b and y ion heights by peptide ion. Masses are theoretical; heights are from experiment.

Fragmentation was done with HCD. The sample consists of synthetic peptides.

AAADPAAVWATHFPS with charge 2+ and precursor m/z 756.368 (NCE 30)
1369.654 4 "y13" / 1309.632 7 "b13" /
1298.616 8 "y12" / 1183.589 65 "y11" /
1162.564 3 "b12" / 1086.537 14 "y10" /
1025.505 2 "b11" / 1015.500 25 "y9" /
944.462 29 "y8" / 924.457 2 "b10" /
853.420 5 "b9" / 845.394 56 "y7" /
667.341 25 "b8" / 659.315 25 "y6" /
655.320 1 "b13^2+" / 649.812 2 "y12^2+" /
592.298 55 "y11^2+" / 588.278 19 "y5" /
581.786 1 "b12^2+" / 568.273 31 "b7" /
497.235 25 "b6" / 487.230 21 "y4" /
426.198 23 "b5" / 423.201 2 "y7^2+" /
350.171 21 "y3" / 329.146 73 "b4" /
214.119 46 "b3" / 203.103 78 "y2" /
143.081 100 "b2"

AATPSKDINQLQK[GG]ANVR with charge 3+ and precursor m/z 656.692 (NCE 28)
1412.760 3 "y11" / 1184.649 4 "y9" /
1139.605 7 "b11" / 1070.607 4 "y8" /
1026.521 14 "b10" / 949.016 4 "y16^2+" /
942.548 23 "y7" / 913.498 24 "y15^2+" /
898.463 11 "b9" / 897.479 6 "b16^2+" /
862.974 100 "y14^2+" / 829.464 69 "y6" /
814.447 9 "y13^2+" / 784.420 9 "b8" /
770.931 8 "y12^2+" / 755.405 3 "b13^2+" /
701.405 43 "y5" / 671.336 5 "b7" /
592.828 4 "y9^2+" / 570.306 13 "b11^2+" /
535.807 2 "y8^2+" / 513.764 5 "b10^2+" /
471.778 11 "y7^2+" / 459.267 28 "y4" /
449.735 4 "b9^2+" / 428.214 6 "b5" /
415.236 8 "y6^2+" / 388.230 10 "y3" /
351.206 4 "y5^2+" / 274.187 4 "y2" /
244.129 25 "b3" / 175.119 8 "y1" /
143.081 17 "b2"

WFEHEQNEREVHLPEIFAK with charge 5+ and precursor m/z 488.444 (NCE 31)
867.903 2 "b13^2+" / 817.482 2 "y7" /
811.361 8 "b12^2+" / 742.831 15 "b11^2+" /
704.398 85 "y6" / 693.297 15 "b10^2+" /
659.338 12 "y16^3+" / 654.303 5 "b15^3+" /
628.776 3 "b9^2+" / 613.651 5 "y15^3+" /
607.345 27 "y5" / 600.257 12 "b4" /
541.243 2 "b12^3+" / 478.302 31 "y4" /
409.245 3 "y7^2+" / 365.218 36 "y3" /
352.703 100 "y6^2+" / 334.155 2 "b2" /
218.150 23 "y2" / 183.113 2 "y3^2+" /
147.113 28 "y1"

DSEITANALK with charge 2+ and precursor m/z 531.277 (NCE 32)
859.488 18 "y8" / 730.446 52 "y7" /
617.362 100 "y6" / 546.241 1 "b5" /
516.314 26 "y5" / 445.277 13 "y4" /
445.193 2 "b4" / 365.727 1 "y7^2+" /
332.109 29 "b3" / 331.234 8 "y3" /
309.184 4 "y6^2+" / 260.197 8 "y2" /
203.066 21 "b2" / 147.113 8 "y1"